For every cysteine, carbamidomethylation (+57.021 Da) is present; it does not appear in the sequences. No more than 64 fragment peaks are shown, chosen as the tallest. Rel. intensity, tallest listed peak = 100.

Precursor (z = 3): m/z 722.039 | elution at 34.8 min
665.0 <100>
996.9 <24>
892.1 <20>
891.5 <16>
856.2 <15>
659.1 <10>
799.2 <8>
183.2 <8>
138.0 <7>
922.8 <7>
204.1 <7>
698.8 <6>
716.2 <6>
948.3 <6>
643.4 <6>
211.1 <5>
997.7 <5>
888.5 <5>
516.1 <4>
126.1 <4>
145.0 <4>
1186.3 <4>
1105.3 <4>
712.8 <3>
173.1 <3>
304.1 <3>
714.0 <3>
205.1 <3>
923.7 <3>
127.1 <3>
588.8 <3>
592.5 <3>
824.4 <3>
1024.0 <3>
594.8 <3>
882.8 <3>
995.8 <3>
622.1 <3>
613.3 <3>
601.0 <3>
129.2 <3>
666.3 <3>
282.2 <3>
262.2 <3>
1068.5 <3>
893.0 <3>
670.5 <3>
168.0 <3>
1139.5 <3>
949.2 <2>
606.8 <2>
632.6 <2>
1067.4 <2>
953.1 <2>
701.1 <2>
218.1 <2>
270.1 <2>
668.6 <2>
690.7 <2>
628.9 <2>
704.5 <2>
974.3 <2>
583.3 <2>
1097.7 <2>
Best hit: ATPIANGSLGHDIHHPRGDAK
Confidence: 0.99
Molecular formula: C92H146N32O29
Theoretical neutral mass: 2163.0933 Da
Intensity explained: 51%
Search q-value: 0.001
Observed mass: 2163.095 Da
Specificity: one end was not made by the enzyme
Assignments: y1-H2O 129.2, a2 145.0, b2 173.1, y2 218.1, b3 270.1, y6 643.4, y19-H2O^3 or y19-NH3^3 659.1, y19^3 665.0, y12^2 670.5, y15^2 799.2, y16^2 856.2, y17^2 891.5, y19^2 996.9

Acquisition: The proteins were cleaved with trypsin. Acquired on Orbitrap Fusion with HCD. Expect fragment mass errors of up to 0.5 m/z.